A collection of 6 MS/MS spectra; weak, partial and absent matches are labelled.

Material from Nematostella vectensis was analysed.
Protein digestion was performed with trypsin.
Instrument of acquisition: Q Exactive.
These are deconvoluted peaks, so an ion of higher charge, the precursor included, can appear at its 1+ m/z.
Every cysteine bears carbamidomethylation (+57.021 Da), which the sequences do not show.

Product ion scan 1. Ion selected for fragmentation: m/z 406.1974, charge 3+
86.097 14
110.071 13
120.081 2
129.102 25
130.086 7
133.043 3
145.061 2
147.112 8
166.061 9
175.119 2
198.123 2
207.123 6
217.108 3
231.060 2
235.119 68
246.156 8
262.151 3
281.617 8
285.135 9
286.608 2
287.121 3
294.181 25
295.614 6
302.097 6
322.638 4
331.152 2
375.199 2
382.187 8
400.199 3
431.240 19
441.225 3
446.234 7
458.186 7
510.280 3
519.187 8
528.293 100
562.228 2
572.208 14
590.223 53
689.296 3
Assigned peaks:
ion	m/z
immonium H	110.071
immonium F	120.081
y1-H2O	129.102
y1-NH3	130.086
a1	133.043
y1	147.112
internal PH-CO	207.123
internal DD	231.060
internal PH	235.119
internal HF	285.135
b5-H2O++	286.608
y2	294.181
b5++	295.614
internal DDA	302.097
internal PHF	382.187
y3	431.240
y4-H2O	510.280
b4	519.187
y4	528.293
a5	562.228
b5-H2O	572.208
b5	590.223
b6	689.296
Proposed peptides:
#1 CKDDAVPHFK - confident
Explained intensity: 83%
Cleavages seen: 6 of 9

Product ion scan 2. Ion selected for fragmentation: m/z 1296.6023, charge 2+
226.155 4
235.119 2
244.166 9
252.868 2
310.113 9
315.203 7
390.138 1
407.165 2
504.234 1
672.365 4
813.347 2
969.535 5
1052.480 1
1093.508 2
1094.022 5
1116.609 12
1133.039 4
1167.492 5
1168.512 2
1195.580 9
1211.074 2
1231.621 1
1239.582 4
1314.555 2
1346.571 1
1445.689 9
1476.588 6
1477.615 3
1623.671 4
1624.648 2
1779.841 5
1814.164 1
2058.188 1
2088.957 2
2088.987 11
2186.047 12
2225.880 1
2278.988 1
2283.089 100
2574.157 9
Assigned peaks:
ion	m/z
y2-H2O	226.155
internal HP	235.119
y2	244.166
b3	310.113
y3	315.203
b4	407.165
y7	672.365
b8	813.347
y10	969.535
y21++	1093.508
y11	1116.609
y22-H2O++	1133.039
y12	1231.621
y14-H2O	1445.689
b14	1476.588
b15	1623.671
y17	1779.841
y20	2088.987
y21	2186.047
y22	2283.089
Proposed peptides:
#1 DGHPPPPDTTNTMDFPSIGNSVAPK - probable
Explained intensity: 79%
Cleavages seen: 10 of 24

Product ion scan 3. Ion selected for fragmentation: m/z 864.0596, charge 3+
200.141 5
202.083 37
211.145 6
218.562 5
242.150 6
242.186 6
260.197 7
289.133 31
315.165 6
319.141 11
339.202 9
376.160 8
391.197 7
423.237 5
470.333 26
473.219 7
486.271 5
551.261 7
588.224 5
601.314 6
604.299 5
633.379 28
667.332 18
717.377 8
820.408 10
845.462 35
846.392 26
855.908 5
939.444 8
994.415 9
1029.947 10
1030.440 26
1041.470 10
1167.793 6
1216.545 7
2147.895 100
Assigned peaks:
ion	m/z
b2	202.083
b3	315.165
y8	939.444
y10	1216.545
y18	2147.895
Proposed peptides:
#1 SNLKPGYTESCHNYFTVSENSR - possible

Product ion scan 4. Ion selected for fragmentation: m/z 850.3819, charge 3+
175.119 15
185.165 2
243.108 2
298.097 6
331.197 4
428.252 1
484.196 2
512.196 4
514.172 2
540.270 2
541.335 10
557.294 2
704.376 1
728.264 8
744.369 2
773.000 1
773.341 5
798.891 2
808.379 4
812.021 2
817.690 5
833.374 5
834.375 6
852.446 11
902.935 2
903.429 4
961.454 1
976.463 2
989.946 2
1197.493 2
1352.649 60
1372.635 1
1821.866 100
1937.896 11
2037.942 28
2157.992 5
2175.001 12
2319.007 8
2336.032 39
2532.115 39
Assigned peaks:
ion	m/z
y1	175.119
internal CH	298.097
a4	484.196
b4	512.196
internal DCHT	514.172
b6	728.264
y14-NH3++	902.935
y14-NH3++ iso1	903.429
y7	976.463
b16++	989.946
b10	1197.493
y10	1352.649
y14	1821.866
y16	2037.942
y17-NH3	2157.992
y17	2175.001
Proposed peptides:
#1 VDCHTDPEKDGYREYLVCHR - probable
Explained intensity: 60%
Cleavages seen: 7 of 19

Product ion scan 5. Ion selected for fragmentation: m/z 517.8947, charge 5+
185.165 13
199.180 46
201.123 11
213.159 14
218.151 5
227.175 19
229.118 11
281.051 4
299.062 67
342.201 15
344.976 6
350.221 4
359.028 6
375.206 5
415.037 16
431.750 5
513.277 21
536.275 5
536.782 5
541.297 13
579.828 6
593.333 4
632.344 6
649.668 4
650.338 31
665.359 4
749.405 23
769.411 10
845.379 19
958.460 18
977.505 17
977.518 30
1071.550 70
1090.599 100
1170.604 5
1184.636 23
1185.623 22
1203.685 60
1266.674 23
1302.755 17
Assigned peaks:
ion	m/z
internal IV-CO	185.165
a2	199.180
y2-NH3	201.123
internal IV	213.159
y2	218.151
b2	227.175
internal ID	229.118
internal LID	342.201
internal IVH	350.221
y7++	375.206
y8++	431.750
y5	513.277
b10++	536.275
b10++ iso1	536.782
y6	650.338
y7	749.405
y9	977.518
b10	1071.550
y10	1090.599
b11	1184.636
y11	1203.685
y12	1302.755
Proposed peptides:
#1 LLIDTAHSYGIVVLLDIVHSHAAK - confident
Explained intensity: 68%
Cleavages seen: 12 of 23

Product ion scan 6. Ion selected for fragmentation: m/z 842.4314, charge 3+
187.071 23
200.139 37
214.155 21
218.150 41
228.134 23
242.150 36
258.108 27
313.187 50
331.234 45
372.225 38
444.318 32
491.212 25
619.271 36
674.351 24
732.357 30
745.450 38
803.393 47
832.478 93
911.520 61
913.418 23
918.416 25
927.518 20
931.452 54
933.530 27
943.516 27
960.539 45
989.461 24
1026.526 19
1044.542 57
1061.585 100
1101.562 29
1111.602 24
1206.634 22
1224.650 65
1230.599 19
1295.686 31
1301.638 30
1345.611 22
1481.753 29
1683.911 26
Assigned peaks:
ion	m/z
internal GE	187.071
y2-H2O	200.139
a2	214.155
y2	218.150
b2	242.150
internal EQ	258.108
b3	313.187
y3	331.234
y4	444.318
internal PTYE	491.212
internal PTYEQ	619.271
b6	674.351
internal PTYEQL	732.357
y7	745.450
b7	803.393
y8	832.478
b8	931.452
y9-NH3	943.516
y9	960.539
b9-H2O	1026.526
b9	1044.542
y10	1061.585
b10	1101.562
y11-H2O	1206.634
y11	1224.650
b11	1230.599
y12	1295.686
b12	1301.638
y14	1481.753
Proposed peptides:
#1 QLAPTYEQLGEAYTQSSDVIIAK - probable
Explained intensity: 78%
Cleavages seen: 16 of 22